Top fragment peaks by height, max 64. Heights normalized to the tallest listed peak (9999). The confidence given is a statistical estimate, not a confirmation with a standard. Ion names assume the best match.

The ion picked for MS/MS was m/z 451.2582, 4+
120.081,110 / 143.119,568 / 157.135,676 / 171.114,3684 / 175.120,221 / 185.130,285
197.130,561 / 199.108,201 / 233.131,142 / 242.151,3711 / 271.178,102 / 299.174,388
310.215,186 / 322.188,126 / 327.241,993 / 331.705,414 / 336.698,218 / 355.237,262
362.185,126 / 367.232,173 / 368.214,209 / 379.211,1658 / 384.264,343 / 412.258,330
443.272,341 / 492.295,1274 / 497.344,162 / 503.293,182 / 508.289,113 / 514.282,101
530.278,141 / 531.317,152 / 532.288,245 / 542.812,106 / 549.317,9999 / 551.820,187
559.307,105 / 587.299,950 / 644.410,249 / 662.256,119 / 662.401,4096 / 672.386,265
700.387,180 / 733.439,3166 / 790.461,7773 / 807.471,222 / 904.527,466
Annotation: y9 3+ = 368.214, y8 2+ = 503.293, b4 = 530.278, y4 = 531.317, y9-H2O 2+ = 542.812, y9 2+ = 551.820, a5 = 559.307, b5 = 587.299, y5 = 644.410, a6 = 672.386, b6 = 700.387, y6-NH3 = 790.461, y6 = 807.471, y7 = 904.527
Candidate: MRIEGIPTPYLDRLK
Probability correct: 99%
Mods: none
Elemental formula: C81H136N22O22S
Calculated mass: 1800.9920 Da
Precursor error: +6.5 ppm
Matched intensity: 24%
Bond coverage: 8 of 14
Protein match: Anti-sigma-28 factor, FlgM (DEACI_2047, A0A8S0X1K0)
Taxon: Acididesulfobacillus acetoxydans

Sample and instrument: Derived from Acididesulfobacillus acetoxydans. Proteolysis: trypsin. The instrument was Orbitrap Exploris 480, and the fragmentation method was HCD.